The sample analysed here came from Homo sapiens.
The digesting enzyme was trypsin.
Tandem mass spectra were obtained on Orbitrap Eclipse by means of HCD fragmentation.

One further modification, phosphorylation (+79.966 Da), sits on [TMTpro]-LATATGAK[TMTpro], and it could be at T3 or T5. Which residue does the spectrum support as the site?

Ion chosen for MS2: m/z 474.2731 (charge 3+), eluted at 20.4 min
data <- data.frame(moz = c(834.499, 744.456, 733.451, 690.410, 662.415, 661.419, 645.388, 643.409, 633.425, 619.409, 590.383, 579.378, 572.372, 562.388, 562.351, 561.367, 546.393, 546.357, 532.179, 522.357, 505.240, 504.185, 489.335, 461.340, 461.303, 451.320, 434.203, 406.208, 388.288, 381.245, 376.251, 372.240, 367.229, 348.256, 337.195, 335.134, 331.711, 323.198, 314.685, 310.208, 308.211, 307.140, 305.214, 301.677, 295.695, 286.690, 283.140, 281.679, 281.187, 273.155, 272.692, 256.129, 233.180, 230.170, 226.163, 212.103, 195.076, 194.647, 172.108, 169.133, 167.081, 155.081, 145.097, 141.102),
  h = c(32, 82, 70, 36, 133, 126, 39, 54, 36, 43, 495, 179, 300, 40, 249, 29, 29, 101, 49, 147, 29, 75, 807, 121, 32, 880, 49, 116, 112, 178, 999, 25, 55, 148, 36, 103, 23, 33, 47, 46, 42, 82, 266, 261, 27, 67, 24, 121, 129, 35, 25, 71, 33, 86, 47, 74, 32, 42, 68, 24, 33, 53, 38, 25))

The evidence from b3 at 590.383 and b4 at 661.419 fits T5 and not T3. So it is T5: [TMTpro]-LATAT[Phospho]GAK[TMTpro].

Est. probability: 95%
Fragment ions: 226.16: y1++, 281.68: y3-NH3++, 305.21: tag ion, 331.71: y4-H3PO4++, 367.23: y5-H3PO4++, 451.32: y1, 461.34: a2, 489.34: b2, 522.36: y2, 561.37: y3-H2O, 562.35: y3-NH3, 562.39: a3, 572.37: b3-H2O, 579.38: y3, 590.38: b3, 633.43: a4, 643.41: b4-H2O, 661.42: b4, 662.42: y4-H3PO4, 733.45: y5-H3PO4, 744.46: b5-H3PO4, 834.50: y6-H3PO4